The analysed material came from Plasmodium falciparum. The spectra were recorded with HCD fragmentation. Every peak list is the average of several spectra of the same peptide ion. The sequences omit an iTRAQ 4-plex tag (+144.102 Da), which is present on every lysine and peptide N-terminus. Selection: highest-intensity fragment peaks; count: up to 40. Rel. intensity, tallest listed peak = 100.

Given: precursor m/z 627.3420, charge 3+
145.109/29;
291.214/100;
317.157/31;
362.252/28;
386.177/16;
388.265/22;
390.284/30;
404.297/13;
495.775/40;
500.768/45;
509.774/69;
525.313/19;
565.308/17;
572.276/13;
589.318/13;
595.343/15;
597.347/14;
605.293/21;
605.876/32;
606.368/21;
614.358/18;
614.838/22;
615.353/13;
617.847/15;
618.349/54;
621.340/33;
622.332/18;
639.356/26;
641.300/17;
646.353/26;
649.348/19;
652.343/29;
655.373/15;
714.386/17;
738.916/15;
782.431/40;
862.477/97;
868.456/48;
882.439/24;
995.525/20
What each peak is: 565.308: y4+, 652.343: y5+, 862.477: y7+, 738.916: y12++, 782.431: y13++, 317.157: b2+, 572.276: b5+, 509.774: b8++, 614.838: b10++, 646.353: y10-NH3++, 386.177: b3-H2O+, 641.300: b6-H2O+, 500.768: b8-H2O++, 649.348: b11-H2O++, 621.340: prec-H2O+++, 615.353: PASSK internal, 145.109: cleaved tag
Call: GDSPASSKPISINYR
Probability: 0.90
Modifications: only the fixed ones; Backbone bonds with an ion: 6 of 14; Stretches of unproven order: G1-D2, P4-A5, S6-K8, P9-I10, I12-R15